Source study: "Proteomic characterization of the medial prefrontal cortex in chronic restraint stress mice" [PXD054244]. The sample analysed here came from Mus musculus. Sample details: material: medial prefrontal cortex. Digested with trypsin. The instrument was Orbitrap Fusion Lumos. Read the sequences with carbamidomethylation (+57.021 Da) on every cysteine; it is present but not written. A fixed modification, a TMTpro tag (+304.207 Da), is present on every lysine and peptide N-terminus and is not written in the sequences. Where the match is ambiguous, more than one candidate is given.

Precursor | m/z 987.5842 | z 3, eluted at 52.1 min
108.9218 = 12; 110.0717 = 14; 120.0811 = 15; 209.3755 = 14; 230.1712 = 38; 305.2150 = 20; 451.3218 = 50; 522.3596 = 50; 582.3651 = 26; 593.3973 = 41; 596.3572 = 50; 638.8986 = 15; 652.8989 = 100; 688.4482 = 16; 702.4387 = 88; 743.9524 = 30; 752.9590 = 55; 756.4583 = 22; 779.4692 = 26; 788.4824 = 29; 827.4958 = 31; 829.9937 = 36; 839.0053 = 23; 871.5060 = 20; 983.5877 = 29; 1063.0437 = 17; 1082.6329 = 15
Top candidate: KGFSYLVTATTTVGVAYAAK (99%)
Chemical formula: C119[13C]21H225N25[15N]6O37; Calculated monoisotopic mass: 2959.7204 Da; Precursor error: +3.5 ppm; Bonds covered: 12 of 19; Source protein: Cytochrome b-c1 complex subunit Rieske, mitochondrial (Uqcrfs1, Q9CR68); Taxon: Mus musculus; Observed mass: 2959.731 Da
Assigned peaks:
imm(F) 120.08
intact tag 305.22
y1 451.32
y2 522.36
y3 593.40
b5^2 596.36
b6^2 652.90
b7^2 702.44
b8-H2O^2 743.95
b8^2 752.96
y4 756.46
b9-H2O^2 779.47
b9^2 788.48
y5 827.50
b10-H2O^2 829.99
b10^2 839.01
y7 983.59